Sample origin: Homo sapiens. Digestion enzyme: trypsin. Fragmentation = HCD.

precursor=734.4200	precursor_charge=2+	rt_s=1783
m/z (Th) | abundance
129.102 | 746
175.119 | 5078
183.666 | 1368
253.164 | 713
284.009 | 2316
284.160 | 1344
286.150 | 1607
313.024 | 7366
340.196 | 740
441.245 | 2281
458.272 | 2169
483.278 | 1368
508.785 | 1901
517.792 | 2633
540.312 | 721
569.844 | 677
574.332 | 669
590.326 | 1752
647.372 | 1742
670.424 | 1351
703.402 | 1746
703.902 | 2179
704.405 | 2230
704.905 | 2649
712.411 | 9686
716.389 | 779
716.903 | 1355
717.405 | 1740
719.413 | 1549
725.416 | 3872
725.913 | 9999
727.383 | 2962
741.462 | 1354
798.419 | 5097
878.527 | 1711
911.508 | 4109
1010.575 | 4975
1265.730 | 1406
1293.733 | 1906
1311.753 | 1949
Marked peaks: y1+ 175.119 | y5+ 590.326 | y6+ 727.383 | y7+ 798.419 | y8+ 911.508 | y9+ 1010.575 | b4+ 458.272 | b6+ 670.424 | b7+ 741.462 | b8+ 878.527 | b9++ 483.278 | b12+ 1293.733 | b12++ 647.372 | y2-NH3+ 286.150 | b3-H2O+ 284.160 | b4-NH3+ 441.245 | b5-NH3+ 540.312 | b10-H2O++ 517.792 | b11-H2O++ 574.332 | a12+ 1265.730 | prec-H2O++ 725.416 | prec-NH3++ 725.913
Leading candidate: TSLRVIAHSSIQR
Match probability: 0.99
Competing matches: none found
Elemental formula: C62H110N22O19; Theoretical neutral mass: 1466.8318 Da; Share of listed intensity explained: 59%; Source protein: Alpha-N-acetylgalactosaminide alpha-2,6-sialyltransferase 5 (ST6GALNAC5, Q9BVH7); Measured neutral mass: 1466.825 Da